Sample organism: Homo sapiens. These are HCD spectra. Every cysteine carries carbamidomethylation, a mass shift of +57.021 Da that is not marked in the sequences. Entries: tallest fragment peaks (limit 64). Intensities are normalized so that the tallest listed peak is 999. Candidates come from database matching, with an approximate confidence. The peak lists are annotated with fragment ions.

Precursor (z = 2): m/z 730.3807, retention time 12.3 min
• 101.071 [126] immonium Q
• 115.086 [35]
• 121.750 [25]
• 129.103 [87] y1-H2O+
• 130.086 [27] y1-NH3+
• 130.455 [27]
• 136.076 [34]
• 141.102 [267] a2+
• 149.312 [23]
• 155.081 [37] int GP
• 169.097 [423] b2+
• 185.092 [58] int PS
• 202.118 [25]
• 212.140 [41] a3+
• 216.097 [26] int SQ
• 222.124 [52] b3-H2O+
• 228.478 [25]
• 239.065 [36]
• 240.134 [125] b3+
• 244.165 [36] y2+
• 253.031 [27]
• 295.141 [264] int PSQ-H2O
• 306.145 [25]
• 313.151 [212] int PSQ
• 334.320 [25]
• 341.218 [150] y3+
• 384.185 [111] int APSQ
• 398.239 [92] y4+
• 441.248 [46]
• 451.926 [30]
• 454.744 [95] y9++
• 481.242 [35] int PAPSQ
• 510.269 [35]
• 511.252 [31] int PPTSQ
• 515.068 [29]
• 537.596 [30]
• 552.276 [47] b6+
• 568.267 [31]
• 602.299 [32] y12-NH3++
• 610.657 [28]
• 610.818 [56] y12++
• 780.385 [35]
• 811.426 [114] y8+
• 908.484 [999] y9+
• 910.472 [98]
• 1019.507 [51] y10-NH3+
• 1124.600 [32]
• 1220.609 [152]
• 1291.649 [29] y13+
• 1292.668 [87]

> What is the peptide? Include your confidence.
APAPSQPPTSQGPPK
Match confidence: 0.99
Alternatives: -

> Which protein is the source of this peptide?
Protein piccolo (PCLO, Q9Y6V0), residues 967 to 981.

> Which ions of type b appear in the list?
b2, b3 and b6.

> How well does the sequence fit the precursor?
Compared with the calculated m/z (730.3806), the error amounts to +0.1 ppm.

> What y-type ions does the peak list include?
y2, y3, y4, y8, y9, y12 and y13.